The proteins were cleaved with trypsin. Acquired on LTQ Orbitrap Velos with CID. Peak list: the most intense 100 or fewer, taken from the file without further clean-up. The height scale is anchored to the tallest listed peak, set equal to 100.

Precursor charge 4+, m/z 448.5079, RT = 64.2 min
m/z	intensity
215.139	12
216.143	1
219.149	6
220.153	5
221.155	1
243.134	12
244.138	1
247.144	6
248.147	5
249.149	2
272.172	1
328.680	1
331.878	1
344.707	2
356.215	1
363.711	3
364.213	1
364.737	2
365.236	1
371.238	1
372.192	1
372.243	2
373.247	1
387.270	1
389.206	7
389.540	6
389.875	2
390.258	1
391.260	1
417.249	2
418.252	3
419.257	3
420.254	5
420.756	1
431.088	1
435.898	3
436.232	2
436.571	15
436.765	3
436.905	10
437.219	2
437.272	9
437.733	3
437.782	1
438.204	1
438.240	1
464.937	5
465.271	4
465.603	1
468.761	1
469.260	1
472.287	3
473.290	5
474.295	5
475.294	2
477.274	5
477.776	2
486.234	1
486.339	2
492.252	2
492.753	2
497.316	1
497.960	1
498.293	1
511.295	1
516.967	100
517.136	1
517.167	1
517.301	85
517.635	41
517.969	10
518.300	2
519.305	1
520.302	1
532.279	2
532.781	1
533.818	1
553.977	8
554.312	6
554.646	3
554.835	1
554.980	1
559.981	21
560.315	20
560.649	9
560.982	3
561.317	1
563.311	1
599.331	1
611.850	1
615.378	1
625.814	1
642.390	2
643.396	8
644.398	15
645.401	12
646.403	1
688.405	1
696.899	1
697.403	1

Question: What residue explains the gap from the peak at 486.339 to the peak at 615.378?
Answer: Delta = 129.039; match: glutamate (E) (residue mass 129.043).

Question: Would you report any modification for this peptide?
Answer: Yes, it has deamidation on Q2.

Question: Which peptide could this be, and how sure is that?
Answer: LQ[Deamidated]GVGINDKHIEVIVR (fairly confident, 95%)

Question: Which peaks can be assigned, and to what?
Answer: 387.270 [y3]; 486.339 [y4]; 615.378 [y5]; 364.737 [y6^2]; 497.316 [y8^2]; 331.878 [y8^3]; 611.850 [y10^2]; 696.899 [y12^2]; 464.937 [y12^3]; 497.960 [y13^3]; 516.967 [y14^3]; 559.981 [y15^3]; 243.134 [b2]; 532.279 [b10^2]; 435.898 [b12^3]; 215.139 [a2]; 216.143 [a2+i]; 244.138 [b2+i]; 365.236 [y6^2+i]; 436.232 [b12^3+i]; 465.271 [y12^3+i]; 465.603 [y12^3+2i]; 498.293 [y13^3+i]; 517.301 [y14^3+i]; 517.635 [y14^3+2i]; 517.969 [y14^3+3i]; 532.781 [b10^2+i]; 560.315 [y15^3+i]; 560.649 [y15^3+2i]; 560.982 [y15^3+3i]; 697.403 [y12^2+i]

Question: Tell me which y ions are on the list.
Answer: y3, y4, y5, y6, y8, y10, y12, y13, y14 and y15.